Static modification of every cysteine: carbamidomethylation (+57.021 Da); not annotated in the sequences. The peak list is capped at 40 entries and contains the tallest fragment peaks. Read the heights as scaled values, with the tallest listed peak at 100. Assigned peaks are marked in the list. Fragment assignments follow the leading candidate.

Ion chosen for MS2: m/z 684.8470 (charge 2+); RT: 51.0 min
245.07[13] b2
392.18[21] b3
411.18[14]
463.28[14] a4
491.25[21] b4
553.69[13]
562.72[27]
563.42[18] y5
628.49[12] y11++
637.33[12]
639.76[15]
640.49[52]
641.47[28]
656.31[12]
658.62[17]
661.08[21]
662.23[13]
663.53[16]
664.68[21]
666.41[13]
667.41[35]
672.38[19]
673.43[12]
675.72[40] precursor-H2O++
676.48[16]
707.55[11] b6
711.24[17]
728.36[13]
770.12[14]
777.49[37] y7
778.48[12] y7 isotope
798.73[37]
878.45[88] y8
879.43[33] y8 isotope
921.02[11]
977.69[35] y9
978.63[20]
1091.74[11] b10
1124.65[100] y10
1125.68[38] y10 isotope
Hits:
1. LMFVTDVDGIMK, confident
Modified residues: none
Calculated mass: 1367.6829 Da
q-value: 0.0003
Source protein: Acetylglutamate kinase (argB, P68729)
Position in protein: 175-186
Species: Bacillus subtilis
Precursor neutral mass: 1367.679 Da
Stretches of unproven order: D8-I10, M11-K12

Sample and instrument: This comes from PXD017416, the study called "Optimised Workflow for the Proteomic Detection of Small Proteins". The material is from Bacillus subtilis subsp. subtilis str. 168. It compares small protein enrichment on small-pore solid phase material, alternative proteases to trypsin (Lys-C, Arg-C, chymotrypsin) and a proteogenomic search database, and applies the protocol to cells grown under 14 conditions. Sample details: strain: 168 trp+; material: cells (intracellular proteins); extract: Lys-C digest; method: LTQ Orbitrap Elite, CID. Protease for the digest: trypsin. The method of fragmentation was CID. The fragment scans are low resolution (about ±0.5 m/z).